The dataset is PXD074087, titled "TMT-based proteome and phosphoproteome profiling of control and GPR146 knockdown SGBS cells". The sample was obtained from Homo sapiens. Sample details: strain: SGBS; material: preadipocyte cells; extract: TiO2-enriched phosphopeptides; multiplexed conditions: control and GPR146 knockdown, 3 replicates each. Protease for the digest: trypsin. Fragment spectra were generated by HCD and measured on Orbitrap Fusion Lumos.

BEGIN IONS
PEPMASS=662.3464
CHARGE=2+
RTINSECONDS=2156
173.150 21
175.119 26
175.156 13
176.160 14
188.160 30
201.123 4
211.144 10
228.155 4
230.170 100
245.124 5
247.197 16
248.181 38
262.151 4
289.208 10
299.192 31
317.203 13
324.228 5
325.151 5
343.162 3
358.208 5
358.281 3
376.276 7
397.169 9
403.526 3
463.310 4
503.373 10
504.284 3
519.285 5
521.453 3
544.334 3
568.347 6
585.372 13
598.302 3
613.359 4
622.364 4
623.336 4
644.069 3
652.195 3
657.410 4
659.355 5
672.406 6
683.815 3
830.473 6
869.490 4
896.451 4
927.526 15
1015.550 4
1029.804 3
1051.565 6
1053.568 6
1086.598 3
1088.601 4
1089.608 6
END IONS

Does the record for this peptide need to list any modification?
Modified: yes (a TMT 6/10/11-plex tag on the N-terminus and phosphorylation on S1).

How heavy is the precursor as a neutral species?
M = (m/z − 1.00728) × 2 = 1322.678 Da.

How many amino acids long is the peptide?
Peptide length = 10 residues.

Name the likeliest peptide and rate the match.
[TMT6plex]-S[Phospho]PGTSPLLSR
Chance of being right: 99%
Other candidates: none found

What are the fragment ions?
175.119 (y1) | 230.170 (intact tag) | 245.124 (y2-NH3) | 262.151 (y2) | 358.208 (y3-NH3) | 397.169 (b1) | 568.347 (y5-NH3) | 585.372 (y5) | 613.359 (parent-H3PO4 2+) | 672.406 (y6) | 830.473 (y8) | 927.526 (y9)

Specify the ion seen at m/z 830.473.
m/z 830.473 is y8: the last 8 residues (GTSPLLSR), charge 1+.

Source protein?
La-related protein 6 (LARP6, Q9BRS8), residues 447 to 456.

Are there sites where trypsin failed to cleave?
The peptide contains none.

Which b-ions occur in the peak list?
b1.